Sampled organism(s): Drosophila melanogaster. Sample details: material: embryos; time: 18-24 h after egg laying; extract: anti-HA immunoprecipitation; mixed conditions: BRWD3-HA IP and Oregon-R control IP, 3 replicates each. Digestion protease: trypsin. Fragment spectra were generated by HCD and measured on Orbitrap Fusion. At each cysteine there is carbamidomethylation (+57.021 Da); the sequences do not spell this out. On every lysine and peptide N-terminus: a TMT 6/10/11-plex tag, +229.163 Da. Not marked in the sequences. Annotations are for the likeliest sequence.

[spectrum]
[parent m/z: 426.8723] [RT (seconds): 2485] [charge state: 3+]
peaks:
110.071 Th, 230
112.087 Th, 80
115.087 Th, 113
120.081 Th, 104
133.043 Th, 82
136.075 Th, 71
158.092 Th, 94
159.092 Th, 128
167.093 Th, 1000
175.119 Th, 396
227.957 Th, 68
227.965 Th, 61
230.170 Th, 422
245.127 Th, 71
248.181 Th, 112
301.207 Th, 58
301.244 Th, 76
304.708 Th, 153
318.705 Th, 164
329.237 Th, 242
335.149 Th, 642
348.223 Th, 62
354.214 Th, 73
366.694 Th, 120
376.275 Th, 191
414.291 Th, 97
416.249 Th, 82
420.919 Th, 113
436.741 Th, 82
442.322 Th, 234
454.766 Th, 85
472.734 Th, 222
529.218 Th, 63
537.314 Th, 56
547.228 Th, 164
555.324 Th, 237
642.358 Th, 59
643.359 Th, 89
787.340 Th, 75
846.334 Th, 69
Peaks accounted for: 175.119 y1+ +R | 335.149 y2+ +C | 547.228 y4+ +PD | 416.249 b1+ +W | 366.694 b3++ +CR | 472.734 b5++ +PD | 158.092 y1-NH3+ | 529.218 y4-H2O+ | 846.334 y6-NH3+ | 112.087 imm. R-NH3 | 133.043 imm. C(cam) | 159.092 imm. W | 230.170 intact tag
Putative peptide: WCRPDCR (very strong)
Modified residues: only the fixed ones
Elemental formula: C50[13C]4H84N17[15N]O14S2
Calculated monoisotopic mass: 1277.5960 Da
Mass error: -0.8 ppm
Explained intensity: 39%
Order not shown by the fragments: C2-R3, P4-D5